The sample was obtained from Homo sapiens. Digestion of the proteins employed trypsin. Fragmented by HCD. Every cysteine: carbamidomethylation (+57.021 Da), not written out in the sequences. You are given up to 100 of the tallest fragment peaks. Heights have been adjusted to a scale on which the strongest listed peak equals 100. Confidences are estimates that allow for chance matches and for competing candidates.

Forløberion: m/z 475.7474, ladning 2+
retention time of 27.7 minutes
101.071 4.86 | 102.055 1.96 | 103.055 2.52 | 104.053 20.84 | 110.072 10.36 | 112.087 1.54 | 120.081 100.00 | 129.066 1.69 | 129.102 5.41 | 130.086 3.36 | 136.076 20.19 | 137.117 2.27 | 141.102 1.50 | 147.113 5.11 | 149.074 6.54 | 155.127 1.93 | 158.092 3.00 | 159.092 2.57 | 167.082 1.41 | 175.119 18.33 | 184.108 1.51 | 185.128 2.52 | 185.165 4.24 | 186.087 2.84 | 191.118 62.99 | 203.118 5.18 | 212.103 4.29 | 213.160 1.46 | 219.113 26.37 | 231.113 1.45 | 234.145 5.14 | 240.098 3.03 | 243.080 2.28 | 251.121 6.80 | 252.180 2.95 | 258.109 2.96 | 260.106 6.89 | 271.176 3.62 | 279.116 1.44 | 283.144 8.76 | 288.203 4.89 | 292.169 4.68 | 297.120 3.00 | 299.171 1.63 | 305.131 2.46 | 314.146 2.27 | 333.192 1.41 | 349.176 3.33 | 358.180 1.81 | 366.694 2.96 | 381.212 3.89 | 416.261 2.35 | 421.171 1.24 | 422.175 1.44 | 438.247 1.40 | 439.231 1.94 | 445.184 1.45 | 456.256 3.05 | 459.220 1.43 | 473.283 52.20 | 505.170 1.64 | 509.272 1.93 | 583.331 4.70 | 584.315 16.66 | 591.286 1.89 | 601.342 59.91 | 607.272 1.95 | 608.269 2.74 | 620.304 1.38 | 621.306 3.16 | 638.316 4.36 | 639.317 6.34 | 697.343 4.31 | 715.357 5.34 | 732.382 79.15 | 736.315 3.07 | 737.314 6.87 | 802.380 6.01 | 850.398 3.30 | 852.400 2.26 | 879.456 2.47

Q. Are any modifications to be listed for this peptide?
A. Nope.

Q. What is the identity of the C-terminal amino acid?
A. The residue is arginine (R).

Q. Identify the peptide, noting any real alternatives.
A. AFMQGQLR
Estimated probability: 99%
Other possibilities: none

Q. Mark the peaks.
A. 101.071 = imm. Q, 104.053 = imm. M, 112.087 = imm. R-NH3, 120.081 = imm. F, 158.092 = y1-NH3, 175.119 = y1, 186.087 = int QG, 191.118 = a2, 219.113 = b2, 251.121 = int FM-CO, 260.106 = int MQ, 271.176 = y2-NH3, 279.116 = int FM, 288.203 = y2, 299.171 = int GQL, 314.146 = int QGQ, 358.180 = y6-NH3 2+, 366.694 = y6 2+, 416.261 = y3, 445.184 = int MQGQ, 456.256 = y4-NH3, 473.283 = y4, 584.315 = y5-NH3, 601.342 = y5, 715.357 = y6-NH3, 732.382 = y6, 879.456 = y7

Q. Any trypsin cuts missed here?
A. No missed cleavages.

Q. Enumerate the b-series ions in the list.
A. b2.

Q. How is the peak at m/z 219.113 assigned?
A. The ion at m/z 219.113 is b2, corresponding to the first 2 residues (AF), charge 1+.